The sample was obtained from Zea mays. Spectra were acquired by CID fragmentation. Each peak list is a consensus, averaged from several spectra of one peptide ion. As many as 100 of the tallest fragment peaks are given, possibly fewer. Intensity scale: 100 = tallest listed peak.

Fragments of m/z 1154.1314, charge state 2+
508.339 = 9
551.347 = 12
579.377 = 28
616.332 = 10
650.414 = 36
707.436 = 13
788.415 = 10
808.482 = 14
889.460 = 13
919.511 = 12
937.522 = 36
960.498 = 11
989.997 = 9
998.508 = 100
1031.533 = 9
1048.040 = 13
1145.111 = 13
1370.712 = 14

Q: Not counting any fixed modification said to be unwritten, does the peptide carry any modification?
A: Negative.

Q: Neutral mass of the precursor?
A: 2306.248 Da, which is the difference m/z − 1.00728 multiplied by 2.

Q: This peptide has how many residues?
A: Residues: 23.

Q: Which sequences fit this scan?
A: VLVPVAAGTEPIEAATTADVLNR 0.99

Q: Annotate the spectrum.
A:
ion	m/z
b5+	508.34
b6+	579.38
y5+	616.33
b7+	650.41
b8+	707.44
y7+	788.42
b9+	808.48
y8+	889.46
b10-H2O+	919.51
b10+	937.52
y9+	960.50
y20-NH3++	990.00
y20++	998.51
y10+	1031.53
y21++	1048.04
precursor-H2O++	1145.11
y13+	1370.71

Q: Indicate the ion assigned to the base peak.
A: m/z 998.508 is labelled y20++, which refers to the last 20 residues (PVAAGTEPIEAATTADVLNR), charge 2+.